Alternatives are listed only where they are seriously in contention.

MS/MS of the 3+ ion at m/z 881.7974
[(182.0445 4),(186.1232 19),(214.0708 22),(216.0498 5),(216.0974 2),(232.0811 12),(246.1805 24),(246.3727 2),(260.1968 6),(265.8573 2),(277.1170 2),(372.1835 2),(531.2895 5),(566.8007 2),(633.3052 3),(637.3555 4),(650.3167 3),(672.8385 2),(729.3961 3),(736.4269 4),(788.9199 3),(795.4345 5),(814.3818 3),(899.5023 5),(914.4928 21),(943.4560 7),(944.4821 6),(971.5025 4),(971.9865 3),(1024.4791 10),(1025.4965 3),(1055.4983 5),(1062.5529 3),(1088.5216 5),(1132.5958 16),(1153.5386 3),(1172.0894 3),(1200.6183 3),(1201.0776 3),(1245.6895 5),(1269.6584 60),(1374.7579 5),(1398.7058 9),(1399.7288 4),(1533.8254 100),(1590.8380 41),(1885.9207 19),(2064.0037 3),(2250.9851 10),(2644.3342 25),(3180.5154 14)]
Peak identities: 246.1805 is y2; 637.3555 is y5; 736.4269 is y6; 1269.6584 is y11; 1398.7058 is y12; 186.1232 is b1; 914.4928 is b8; 531.2895 is b9 2+; 1132.5958 is b10; 566.8007 is b10 2+; 1245.6895 is b11
Interpretation: (+57.02)-KVQLSDSVFAIEPNNHAVYLDVK [0.20] / K(+57.02)VQLSDSVFAIEPNNHAVYLDVK [0.15] / other [0.65]
Positional isomers that this scan does not fully resolve.
Measured neutral mass: 2642.370 Da

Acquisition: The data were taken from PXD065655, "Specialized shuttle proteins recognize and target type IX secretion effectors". This one is from Flavobacterium johnsoniae. The sample: strain: CJ1827 (streptomycin-resistant derivative of ATCC 17061); material: cell lysate; medium: Casitone Yeast Extract (CYE); extract: anti-GFP co-immunoprecipitation after DSSO cross-linking. Protein cleavage by trypsin. The instrument in this experiment was Q Exactive Plus. These are deconvoluted peaks, so an ion of higher charge, the precursor included, can appear at its 1+ m/z.